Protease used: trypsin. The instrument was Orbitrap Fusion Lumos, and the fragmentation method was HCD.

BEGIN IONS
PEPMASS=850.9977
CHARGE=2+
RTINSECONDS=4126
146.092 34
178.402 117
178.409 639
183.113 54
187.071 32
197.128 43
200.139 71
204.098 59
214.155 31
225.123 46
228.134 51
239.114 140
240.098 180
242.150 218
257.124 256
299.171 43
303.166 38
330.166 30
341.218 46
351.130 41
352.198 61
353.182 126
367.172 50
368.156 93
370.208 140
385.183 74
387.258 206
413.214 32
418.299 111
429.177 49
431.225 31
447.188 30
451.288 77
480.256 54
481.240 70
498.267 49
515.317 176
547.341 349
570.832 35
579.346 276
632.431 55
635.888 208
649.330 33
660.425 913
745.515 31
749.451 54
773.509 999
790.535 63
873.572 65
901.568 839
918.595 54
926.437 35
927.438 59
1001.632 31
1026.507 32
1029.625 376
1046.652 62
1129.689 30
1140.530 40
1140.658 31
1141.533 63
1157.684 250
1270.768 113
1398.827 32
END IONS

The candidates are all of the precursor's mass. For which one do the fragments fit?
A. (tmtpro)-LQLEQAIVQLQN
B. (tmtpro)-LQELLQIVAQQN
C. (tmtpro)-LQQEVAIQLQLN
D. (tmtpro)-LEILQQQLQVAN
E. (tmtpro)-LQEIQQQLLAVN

D, namely (tmtpro)-LEILQQQLQVAN. b and y ions matched to peaks: 1 for A, 3 for B, 1 for C, 12 for D and 3 for E.

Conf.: firm
Peak annotations:
ion	m/z
y2-NH3	187.07
int(QV-CO)	200.14
y2	204.10
int(LQ-CO)	214.16
int(QV)	228.13
int(LQ)	242.15
int(QQ)	257.12
int(QVA)	299.17
y3	303.17
int(LQV)	341.22
int(LQQ)	370.21
int(QQQ)	385.18
y4-H2O	413.21
b1	418.30
y4	431.23
int(LQQQ)	498.27
b2	547.34
a3	632.43
b3	660.43
a4	745.52
b4	773.51
a5	873.57
b5	901.57
a6	1001.63
b6	1029.63
a7	1129.69
b7-NH3	1140.66
b7	1157.68
b8	1270.77
b9	1398.83